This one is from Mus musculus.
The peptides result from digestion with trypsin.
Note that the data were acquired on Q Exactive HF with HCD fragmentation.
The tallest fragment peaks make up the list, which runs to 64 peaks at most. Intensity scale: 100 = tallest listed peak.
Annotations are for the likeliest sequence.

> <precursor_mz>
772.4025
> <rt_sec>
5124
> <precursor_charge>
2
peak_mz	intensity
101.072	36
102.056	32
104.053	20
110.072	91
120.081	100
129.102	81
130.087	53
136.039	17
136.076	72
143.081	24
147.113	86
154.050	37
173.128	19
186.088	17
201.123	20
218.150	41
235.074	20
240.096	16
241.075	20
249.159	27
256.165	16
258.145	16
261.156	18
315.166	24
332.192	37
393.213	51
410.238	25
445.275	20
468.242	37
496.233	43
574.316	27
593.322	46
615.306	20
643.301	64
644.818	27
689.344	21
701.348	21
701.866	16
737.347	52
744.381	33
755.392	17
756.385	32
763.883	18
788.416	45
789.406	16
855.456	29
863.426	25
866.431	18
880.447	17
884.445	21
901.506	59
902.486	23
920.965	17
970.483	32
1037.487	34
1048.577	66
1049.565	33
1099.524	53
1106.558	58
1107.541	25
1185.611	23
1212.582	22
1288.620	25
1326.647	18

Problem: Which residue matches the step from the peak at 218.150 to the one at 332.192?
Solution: Observed difference: 114.042. Matching residue: asparagine (N). Residue mass: 114.043.

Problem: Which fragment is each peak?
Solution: 147.113 = y1 +K, 218.150 = y2 +A, 332.192 = y3 +N, 445.275 = y4 +L, 574.316 = y5 +E, 689.344 = y6 +D, 788.416 = y7 +V, 901.506 = y8 +I, 1048.577 = y9 +F, 1185.611 = y10 +H, 593.322 = y10²⁺, 1288.620 = y11 +C, 644.818 = y11²⁺, 143.081 = b2 +AA, 256.165 = b3 +L, 496.233 = b5 +CH, 643.301 = b6 +F, 756.385 = b7 +I, 855.456 = b8 +V, 970.483 = b9 +D, 1099.524 = b10 +E, 1326.647 = b12 +LN, 129.102 = y1-H2O, 130.087 = y1-NH3, 201.123 = y2-NH3, 315.166 = y3-NH3, 615.306 = a6, 763.883 = parent-NH3²⁺, 186.088 = internal NA, 241.075 = internal CH, 102.056 = imm E, 110.072 = imm H, 120.081 = imm F

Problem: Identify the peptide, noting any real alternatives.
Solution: AALCHFIVDELNAK
Reliability: 99%

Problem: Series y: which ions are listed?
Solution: y1, y2, y3, y4, y5, y6, y7, y8, y9, y10 and y11.

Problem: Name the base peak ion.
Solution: Identity of m/z 120.081: imm F - the immonium ion of phenylalanine.

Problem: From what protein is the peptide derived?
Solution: Beta-soluble NSF attachment protein (Napb, P28663), residues 209 to 222.